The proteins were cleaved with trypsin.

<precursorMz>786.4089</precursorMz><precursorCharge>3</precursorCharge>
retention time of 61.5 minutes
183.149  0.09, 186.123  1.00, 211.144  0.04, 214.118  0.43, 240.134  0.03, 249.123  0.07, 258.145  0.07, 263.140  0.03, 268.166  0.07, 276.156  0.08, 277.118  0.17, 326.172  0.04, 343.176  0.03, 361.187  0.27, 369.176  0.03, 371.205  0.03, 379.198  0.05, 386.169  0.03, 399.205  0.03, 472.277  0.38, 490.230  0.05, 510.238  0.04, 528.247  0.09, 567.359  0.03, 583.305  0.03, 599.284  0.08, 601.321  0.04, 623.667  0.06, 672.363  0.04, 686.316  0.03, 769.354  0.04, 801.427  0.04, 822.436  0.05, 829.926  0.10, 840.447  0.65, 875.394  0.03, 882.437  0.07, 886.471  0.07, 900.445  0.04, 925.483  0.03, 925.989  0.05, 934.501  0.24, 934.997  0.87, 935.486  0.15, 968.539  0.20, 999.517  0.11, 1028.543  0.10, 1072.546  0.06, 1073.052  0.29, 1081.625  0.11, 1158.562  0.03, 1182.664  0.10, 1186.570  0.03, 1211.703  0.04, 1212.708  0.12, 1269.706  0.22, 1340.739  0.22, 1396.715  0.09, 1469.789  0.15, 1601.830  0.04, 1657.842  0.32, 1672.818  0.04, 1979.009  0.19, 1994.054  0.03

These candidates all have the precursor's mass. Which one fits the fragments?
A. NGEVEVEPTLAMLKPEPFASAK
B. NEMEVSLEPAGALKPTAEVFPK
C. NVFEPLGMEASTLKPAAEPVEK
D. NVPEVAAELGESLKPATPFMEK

C: NVFEPLGMEASTLKPAAEPVEK.

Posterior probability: 0.99
Fragment annotation: 183.149 = internal-PL-CO; 186.123 = a2; 211.144 = internal-PL; 214.118 = b2; 240.134 = internal-PAA; 249.123 = internal-FE-CO; 258.145 = y2-H2O; 268.166 = internal-PLG; 276.156 = y2; 277.118 = internal-FE; 326.172 = internal-EPV; 343.176 = b3-H2O; 361.187 = b3; 369.176 = internal-PAAE; 399.205 = internal-PLGM; 472.277 = y4; 490.230 = b4; 528.247 = internal-PLGME; 583.305 = y5-H2O; 599.284 = internal-PLGMEA; 601.321 = y5; 672.363 = y6; 822.436 = y8-H2O; 840.447 = y8; 925.483 = y18-H2O²⁺; 925.989 = y18-NH3²⁺; 934.501 = y18²⁺; 968.539 = y9; 1072.546 = y20²⁺; 1081.625 = y10; 1182.664 = y11; 1269.706 = y12; 1340.739 = y13; 1469.789 = y14; 1657.842 = y16; 1979.009 = y19-H2O